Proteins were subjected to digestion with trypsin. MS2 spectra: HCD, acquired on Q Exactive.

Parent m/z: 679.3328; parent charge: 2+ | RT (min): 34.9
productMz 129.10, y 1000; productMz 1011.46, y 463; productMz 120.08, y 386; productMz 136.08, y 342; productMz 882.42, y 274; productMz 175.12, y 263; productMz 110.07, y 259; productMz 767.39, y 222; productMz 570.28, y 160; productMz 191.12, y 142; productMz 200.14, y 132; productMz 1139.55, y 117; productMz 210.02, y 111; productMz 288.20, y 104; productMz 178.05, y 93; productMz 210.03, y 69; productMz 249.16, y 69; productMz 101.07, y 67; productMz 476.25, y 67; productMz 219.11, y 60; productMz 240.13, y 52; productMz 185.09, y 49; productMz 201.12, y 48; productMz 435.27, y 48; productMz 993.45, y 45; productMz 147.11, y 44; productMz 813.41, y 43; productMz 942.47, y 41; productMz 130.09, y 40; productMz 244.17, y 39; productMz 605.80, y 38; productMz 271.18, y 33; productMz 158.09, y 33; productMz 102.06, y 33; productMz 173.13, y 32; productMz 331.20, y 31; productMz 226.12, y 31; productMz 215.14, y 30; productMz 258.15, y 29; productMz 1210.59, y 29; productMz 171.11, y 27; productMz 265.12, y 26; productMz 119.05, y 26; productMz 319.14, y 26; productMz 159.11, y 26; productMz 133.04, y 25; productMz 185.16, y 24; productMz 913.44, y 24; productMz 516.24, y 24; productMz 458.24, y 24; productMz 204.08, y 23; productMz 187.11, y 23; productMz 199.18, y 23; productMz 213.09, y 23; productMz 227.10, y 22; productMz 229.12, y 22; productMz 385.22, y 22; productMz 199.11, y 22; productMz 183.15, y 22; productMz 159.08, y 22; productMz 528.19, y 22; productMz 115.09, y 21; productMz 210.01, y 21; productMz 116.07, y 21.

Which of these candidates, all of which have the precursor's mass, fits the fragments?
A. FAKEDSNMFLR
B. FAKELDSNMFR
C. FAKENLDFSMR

The answer is FAKEDSNMFLR, option A. Per candidate, the matched b and y ions number 12 for A, 9 for B and 9 for C.

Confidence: near certain, 99%
Fragment annotation: immonium E (102.06), immonium F (120.08), y1-NH3 (158.09), y1 (175.12), a2 (191.12), int. AK (200.14), b2 (219.11), int. KE-H2O (240.13), int. KE (258.15), y2-NH3 (271.18), y2 (288.20), y3 (435.27), b4-H2O (458.24), b4 (476.25), y9^2+ (570.28), y10^2+ (605.80), y6 (767.39), y7 (882.42), y8-H2O (993.45), y8 (1011.46), y9 (1139.55), y10 (1210.59)